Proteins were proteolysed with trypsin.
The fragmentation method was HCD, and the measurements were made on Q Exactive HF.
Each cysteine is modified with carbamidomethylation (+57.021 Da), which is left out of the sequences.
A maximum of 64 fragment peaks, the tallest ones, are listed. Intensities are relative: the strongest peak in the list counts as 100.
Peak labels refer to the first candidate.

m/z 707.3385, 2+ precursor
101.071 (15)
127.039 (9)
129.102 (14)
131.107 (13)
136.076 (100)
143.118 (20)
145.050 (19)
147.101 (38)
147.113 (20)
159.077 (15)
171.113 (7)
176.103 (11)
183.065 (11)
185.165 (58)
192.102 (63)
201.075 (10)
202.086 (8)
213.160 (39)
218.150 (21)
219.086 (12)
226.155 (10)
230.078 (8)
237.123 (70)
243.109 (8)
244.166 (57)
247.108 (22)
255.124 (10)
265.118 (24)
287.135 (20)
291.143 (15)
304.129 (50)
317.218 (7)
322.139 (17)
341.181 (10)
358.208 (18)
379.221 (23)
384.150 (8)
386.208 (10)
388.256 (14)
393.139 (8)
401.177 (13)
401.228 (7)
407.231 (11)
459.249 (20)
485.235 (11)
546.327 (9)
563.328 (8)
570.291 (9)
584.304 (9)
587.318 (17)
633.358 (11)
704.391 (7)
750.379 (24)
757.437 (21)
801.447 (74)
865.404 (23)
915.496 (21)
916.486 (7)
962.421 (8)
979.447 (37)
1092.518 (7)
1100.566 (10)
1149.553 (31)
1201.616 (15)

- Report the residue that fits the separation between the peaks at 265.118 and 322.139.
  It works out to 57.021, which fits glycine (G) (residue mass 57.021).

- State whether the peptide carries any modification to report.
  No, nothing to report.

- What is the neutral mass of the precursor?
  Using (m/z − 1.00728) × 2, the mass is 1412.662 Da.

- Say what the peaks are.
  imm(Y) (136.076), a2 (237.123), y2 (244.166), b3-H2O (304.129), y8 (979.447), y10 (1149.553), y6 (750.379), b2 (265.118), y7 (865.404), b2-H2O (247.108), int. GL-CO (143.118), y1 (147.113), y3 (358.208), b3 (322.139), y5 (587.318), imm(Q) (101.071), int. TG (159.077), y1-H2O (129.102), y3-NH3 (341.181), y2-H2O (226.155), y5-NH3 (570.291), int. NDY (393.139), y8-NH3 (962.421), int. ND (230.078), int. GL (171.113)

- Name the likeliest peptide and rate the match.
  YTGLNDYQTNPK
ID confidence: 0.99
Another precursor seems to contribute: LVTGQNPASSAAVAK, 2+, precursor 707.39. Ions: b2 (213.160), y2 (218.150), y3 (317.218), y4 (388.256), y6 (546.327), y7 (633.358), y8 (704.391), y9 (801.447), y12 (1100.566), y13 (1201.616)